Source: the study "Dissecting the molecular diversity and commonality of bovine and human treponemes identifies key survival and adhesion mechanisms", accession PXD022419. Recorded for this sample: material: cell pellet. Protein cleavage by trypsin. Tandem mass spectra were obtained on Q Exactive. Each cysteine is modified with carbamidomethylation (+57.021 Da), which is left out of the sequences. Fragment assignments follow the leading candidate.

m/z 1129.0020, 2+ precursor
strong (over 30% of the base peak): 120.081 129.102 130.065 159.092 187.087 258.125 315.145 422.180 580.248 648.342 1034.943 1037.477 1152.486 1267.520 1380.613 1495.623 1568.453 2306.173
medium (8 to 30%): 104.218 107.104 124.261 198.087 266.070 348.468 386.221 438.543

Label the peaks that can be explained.
y3+ +SCR	422.18
y5+ +LL	648.34
y8+ +MEE	1037.48
y9+ +D	1152.49
y10+ +D	1267.52
y11+ +I	1380.61
y12+ +D	1495.62
b2+ +AW	258.13
b3+ +G	315.15
imm(F)	120.08
imm(W)	159.09

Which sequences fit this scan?
AWGVSNFDIDDMEELLSCR
Confidence: 0.99

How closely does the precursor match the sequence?
Error +3.0 ppm vs. calculated m/z 1128.9986.